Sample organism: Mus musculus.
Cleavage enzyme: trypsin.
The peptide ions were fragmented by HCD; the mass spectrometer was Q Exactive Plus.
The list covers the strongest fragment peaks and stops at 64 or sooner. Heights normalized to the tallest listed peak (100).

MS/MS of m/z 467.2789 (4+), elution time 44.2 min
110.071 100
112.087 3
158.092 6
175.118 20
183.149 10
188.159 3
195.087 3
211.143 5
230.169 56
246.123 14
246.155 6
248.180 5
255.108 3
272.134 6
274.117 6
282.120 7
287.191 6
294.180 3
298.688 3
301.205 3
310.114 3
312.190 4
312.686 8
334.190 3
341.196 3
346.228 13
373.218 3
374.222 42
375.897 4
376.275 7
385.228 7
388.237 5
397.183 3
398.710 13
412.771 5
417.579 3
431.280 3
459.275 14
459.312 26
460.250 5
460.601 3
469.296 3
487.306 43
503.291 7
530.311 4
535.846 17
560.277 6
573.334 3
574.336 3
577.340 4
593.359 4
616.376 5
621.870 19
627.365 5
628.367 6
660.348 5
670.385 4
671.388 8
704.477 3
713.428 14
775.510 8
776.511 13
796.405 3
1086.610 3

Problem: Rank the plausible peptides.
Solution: {"(tmt)-GSLHGDK(tmt)PLTINR": "confident, 99%"}

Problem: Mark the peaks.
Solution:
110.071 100 imm(H)
112.087 3 imm(R-17)
158.092 6 y1-17
175.118 20 y1
183.149 10 internal PL-28
188.159 3 none
195.087 3 internal HG
211.143 5 internal PL
230.169 56 whole tag
246.123 14 none
246.155 6 none
248.180 5 none
255.108 3 none
272.134 6 y2-17
274.117 6 none
282.120 7 none
287.191 6 b1
294.180 3 internal PLT-18
298.688 3 none
301.205 3 none
310.114 3 internal HGD
312.190 4 internal PLT
312.686 8 b4(2+)
334.190 3 none
341.196 3 b5(2+)
346.228 13 a2
373.218 3 none
374.222 42 b2
375.897 4 none
376.275 7 none
385.228 7 b7(3+)
388.237 5 none
397.183 3 none
398.710 13 b6(2+)
412.771 5 none
417.579 3 b8(3+)
431.280 3 none
459.275 14 none
459.312 26 a3
460.250 5 none
460.601 3 y10(3+)
469.296 3 b3-18
487.306 43 b3
503.291 7 y4
530.311 4 internal GDK(tmt)
535.846 17 y7(2+)
560.277 6 none
573.334 3 none
574.336 3 none
577.340 4 b7(2+)
593.359 4 y8(2+)
616.376 5 y5
621.870 19 y9(2+)
627.365 5 internal GDK(tmt)P
628.367 6 none
660.348 5 none
670.385 4 none
671.388 8 none
704.477 3 none
713.428 14 y6
775.510 8 none
776.511 13 none
796.405 3 b6
1086.610 3 none

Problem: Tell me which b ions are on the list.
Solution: b1, b2, b3, b4, b5, b6, b7 and b8.

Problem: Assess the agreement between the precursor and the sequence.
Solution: Since the calculated m/z is 467.2795, the error works out to -1.3 ppm.